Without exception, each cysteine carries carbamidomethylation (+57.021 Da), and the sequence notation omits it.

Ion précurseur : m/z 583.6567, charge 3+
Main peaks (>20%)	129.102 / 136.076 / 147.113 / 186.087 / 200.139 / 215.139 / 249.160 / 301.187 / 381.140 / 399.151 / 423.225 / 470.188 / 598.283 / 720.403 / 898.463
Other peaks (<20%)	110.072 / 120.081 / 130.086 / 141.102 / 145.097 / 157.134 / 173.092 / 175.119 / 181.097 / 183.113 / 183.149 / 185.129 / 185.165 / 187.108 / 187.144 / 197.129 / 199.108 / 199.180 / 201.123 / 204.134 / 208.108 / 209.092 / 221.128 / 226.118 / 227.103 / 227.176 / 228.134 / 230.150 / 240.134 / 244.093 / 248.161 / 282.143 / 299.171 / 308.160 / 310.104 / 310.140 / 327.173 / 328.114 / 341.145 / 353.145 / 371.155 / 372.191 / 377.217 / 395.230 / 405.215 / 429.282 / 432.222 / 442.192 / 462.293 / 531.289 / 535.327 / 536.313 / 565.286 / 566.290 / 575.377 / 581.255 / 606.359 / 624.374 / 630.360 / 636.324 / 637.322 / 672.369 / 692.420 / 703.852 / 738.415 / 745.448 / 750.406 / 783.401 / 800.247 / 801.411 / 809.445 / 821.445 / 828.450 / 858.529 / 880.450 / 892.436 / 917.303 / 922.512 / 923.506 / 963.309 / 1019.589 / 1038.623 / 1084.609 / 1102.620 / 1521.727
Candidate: QPTLLANIPENEKPGK
Confidence in the match: high
Close rivals: none
Calculated mass: 1747.9468 Da | Observed mass: 1747.948 Da | Residues the ladder does not order: Q1-P2, T3-A6, N11-E12
Labelled peaks: 129.102 (y1-18); 130.086 (y1-17); 147.113 (y1); 187.108 (y2-17); 204.134 (y2); 208.108 (b2-18); 209.092 (b2-17); 226.118 (b2); 299.171 (a3); 301.187 (y3); 310.140 (b3-17); 341.145 (int. PEN); 372.191 (int. NEK); 423.225 (b4-17); 429.282 (y4); 470.188 (int. PENE); 535.327 (b5-18); 536.313 (b5-17); 598.283 (int. PENEK); 606.359 (b6-18); 624.374 (b6); 672.369 (y6); 720.403 (b7-18); 738.415 (b7); 783.401 (y7-18); 801.411 (y7); 880.450 (y8-18); 898.463 (y8)

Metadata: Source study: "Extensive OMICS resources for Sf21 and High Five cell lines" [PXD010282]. Species listed for the study: Spodoptera frugiperda and Trichoplusia ni. Sample details: strain: Sf21; material: cells; extract: tryptic peptides, high pH reversed-phase prefractionated; method: MaxQuant Andromeda peak list, HCD FTMS. Enzymatic digestion was performed using trypsin. The peak lists were processed by MaxQuant, which moves fragments of known charge to their 1+ m/z.